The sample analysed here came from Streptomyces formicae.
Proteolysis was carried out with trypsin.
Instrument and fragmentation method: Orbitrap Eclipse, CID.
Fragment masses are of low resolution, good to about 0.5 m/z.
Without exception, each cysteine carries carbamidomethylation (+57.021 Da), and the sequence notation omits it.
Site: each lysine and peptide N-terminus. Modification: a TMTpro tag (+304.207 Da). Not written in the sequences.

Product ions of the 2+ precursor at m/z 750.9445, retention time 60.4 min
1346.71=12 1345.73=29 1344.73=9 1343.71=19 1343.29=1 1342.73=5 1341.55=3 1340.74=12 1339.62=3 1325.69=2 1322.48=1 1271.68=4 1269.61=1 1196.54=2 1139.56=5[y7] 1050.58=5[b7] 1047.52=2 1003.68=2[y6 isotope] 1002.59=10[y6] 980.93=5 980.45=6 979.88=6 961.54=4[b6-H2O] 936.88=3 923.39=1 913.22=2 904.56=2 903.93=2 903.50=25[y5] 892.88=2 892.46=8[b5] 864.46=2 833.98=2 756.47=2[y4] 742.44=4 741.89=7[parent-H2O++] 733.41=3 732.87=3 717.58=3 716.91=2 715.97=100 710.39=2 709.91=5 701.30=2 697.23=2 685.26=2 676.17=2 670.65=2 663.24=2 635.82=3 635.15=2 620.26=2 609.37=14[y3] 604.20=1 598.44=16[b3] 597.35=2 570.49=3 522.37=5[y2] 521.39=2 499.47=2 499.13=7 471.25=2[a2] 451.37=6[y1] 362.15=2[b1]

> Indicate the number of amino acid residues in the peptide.
8 residues in total.

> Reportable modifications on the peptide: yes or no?
The answer is no.

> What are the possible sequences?
GHVFFSAK
Confidence in the match: 99%
Runners-up: none

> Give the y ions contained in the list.
y1, y2, y3, y4, y5, y6 and y7.

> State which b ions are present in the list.
b1, b3, b5 and b7.